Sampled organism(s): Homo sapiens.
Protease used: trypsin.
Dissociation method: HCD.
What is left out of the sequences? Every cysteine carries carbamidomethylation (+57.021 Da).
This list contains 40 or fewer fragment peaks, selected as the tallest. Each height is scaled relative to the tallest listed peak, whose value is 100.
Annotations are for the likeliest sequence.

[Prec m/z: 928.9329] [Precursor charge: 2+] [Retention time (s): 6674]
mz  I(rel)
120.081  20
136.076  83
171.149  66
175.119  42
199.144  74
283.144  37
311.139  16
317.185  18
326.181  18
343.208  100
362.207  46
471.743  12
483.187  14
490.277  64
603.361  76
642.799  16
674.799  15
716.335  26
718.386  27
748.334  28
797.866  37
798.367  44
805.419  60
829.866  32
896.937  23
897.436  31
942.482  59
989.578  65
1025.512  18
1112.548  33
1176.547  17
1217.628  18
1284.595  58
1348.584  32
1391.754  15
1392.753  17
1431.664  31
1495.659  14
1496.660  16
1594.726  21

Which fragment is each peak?
y3 = 343.208, Y immonium = 136.076, y5 = 603.361, b2 = 199.144, a2 = 171.149, y4 = 490.277, y7 = 805.419, y8 = 942.482, y12-CH4SO = 1284.595, b3 = 362.207, y14-CH4SO++ M+1 = 798.367, y1 = 175.119, internal YF-CO = 283.144, y14-CH4SO++ = 797.866, y10-CH4SO = 1112.548, y14++ = 829.866, y12 = 1348.584, parent-CH4SO++ M+1 = 897.436, y13-CH4SO = 1431.664, y13++ = 748.334, y6 = 718.386, y13-CH4SO++ = 716.335, parent-CH4SO++ = 896.937, y14-CH4SO = 1594.726, F immonium = 120.081, y9-CH4SO = 1025.512, y3-NH3 = 326.181, y10 = 1176.547, internal YF = 311.139, b13-H2O = 1496.660, y12-CH4SO++ = 642.799, y12++ = 674.799, internal YFGD = 483.187, y13 = 1495.659, y8++ = 471.743

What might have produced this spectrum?
VVYFGDSM(ox)HSDIFPAR
Estimated confidence: almost certain, 99%

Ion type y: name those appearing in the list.
y1, y3, y4, y5, y6, y7, y8, y10, y12, y13 and y14.

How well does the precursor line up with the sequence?
Error in ppm: -2.7 (calculated m/z 928.9354).

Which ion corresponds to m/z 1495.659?
The ion at m/z 1495.659 is y13, corresponding to the last 13 residues (FGDSMHSDIFPAR), charge 1+.

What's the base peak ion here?
Assignment for m/z 343.208: y3, i.e. the last 3 residues (PAR), charge 1+.